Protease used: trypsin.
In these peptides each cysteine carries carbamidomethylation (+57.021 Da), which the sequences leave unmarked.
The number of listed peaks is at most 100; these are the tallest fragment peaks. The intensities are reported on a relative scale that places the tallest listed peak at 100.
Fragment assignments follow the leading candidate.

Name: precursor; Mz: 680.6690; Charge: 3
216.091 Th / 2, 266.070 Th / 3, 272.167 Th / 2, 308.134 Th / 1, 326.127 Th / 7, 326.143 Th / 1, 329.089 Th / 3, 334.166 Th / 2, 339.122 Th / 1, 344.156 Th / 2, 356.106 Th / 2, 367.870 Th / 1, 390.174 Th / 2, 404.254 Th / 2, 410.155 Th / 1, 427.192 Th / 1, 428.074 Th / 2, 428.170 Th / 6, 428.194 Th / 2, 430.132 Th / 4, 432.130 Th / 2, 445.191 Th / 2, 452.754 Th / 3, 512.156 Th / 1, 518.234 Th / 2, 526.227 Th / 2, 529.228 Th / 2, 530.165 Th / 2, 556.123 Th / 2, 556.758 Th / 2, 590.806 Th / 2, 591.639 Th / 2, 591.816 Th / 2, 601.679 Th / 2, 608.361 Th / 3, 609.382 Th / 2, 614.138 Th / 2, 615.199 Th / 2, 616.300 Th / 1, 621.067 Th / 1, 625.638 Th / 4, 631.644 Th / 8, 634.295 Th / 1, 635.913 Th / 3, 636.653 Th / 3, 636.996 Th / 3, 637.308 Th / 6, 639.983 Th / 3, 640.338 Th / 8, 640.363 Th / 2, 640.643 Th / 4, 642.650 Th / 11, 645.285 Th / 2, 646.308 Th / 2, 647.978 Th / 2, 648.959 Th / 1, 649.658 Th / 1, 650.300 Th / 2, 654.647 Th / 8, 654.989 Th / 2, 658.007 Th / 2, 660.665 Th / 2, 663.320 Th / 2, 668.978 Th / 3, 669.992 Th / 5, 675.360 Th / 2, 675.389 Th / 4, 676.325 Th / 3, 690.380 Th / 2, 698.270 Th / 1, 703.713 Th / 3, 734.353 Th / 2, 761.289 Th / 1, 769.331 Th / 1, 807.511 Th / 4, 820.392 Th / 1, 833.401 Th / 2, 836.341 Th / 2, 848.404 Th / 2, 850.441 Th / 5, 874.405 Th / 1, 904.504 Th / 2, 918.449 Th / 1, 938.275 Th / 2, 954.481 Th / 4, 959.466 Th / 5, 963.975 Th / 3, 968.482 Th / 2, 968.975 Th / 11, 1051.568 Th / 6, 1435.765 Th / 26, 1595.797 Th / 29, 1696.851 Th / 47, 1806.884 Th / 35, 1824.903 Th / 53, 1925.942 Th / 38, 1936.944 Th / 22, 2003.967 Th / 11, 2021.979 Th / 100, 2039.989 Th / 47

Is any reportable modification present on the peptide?
No, nothing to report.

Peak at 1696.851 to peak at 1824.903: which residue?
Measured gap 128.052 versus residue mass 128.059: a match to glutamine (Q).

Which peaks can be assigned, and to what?
- y_5, 608.361
- y_7 +KA, 807.511
- y_7 2+, 404.254
- y_9 +ED, 1051.568
- y_10 2+ +E, 590.806
- y_11 2+ +V, 640.338
- y_13 +GV, 1435.765
- y_14 +C, 1595.797
- y_15 +T, 1696.851
- y_16 +Q, 1824.903
- y_17 +T, 1925.942
- y_17 3+, 642.650
- b_3 +NTQ, 344.156
- y_8-H2O, 904.504
- y_8-H2O 2+, 452.754
- y_16-H2O, 1806.884
- y_17-H2O 2+, 954.481
- b_3-H2O, 326.143
- b_4-H2O, 427.192
- b_4-NH3, 428.170
- b_16-H2O 2+, 874.405
- parent, 2039.989

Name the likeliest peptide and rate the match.
- NTQTCGVVEEDKAYGLKK	very high